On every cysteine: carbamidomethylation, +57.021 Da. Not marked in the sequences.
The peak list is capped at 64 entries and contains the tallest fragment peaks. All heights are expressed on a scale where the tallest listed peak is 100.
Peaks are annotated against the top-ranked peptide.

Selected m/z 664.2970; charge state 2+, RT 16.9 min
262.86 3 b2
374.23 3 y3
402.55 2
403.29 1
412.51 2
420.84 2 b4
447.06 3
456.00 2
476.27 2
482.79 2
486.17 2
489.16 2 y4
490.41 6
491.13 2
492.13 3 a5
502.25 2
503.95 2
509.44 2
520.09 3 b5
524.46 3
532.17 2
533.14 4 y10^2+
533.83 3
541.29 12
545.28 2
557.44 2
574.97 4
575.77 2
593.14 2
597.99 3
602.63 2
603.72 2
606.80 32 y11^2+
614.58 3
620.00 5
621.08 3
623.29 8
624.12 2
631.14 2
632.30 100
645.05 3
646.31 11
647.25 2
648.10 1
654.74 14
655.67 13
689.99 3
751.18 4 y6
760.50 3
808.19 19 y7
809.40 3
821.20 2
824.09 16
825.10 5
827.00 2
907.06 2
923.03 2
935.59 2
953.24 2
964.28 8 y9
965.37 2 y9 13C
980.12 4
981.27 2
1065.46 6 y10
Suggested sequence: DM[Oxidation]TGVGMMDAKR, 99%
Modified residues: oxidation on M2 | Theoretical neutral mass: 1326.5730 Da | Error: +4.8 ppm | Bond coverage: 8 of 11 | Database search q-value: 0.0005 | From protein: Elongation factor Ts (tsf, A0A2T5IK99) | Residues: 14-25 | Protein's organism: Trichococcus patagoniensis | Measured neutral mass: 1326.579 Da | Stretches of unproven order: A10-R12

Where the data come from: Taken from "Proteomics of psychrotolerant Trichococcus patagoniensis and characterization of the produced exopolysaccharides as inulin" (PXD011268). Sample source (organism): Trichococcus patagoniensis. Experimental condition: strain: DSM 18806T; material: cells; treatment: growth at 0 °C; extract: French press lysate, in-gel tryptic digest; fraction: gel slice c. Digestion enzyme: trypsin. Fragmentation: CID; instrument: LTQ Orbitrap. Expect fragment mass errors of up to 0.5 m/z.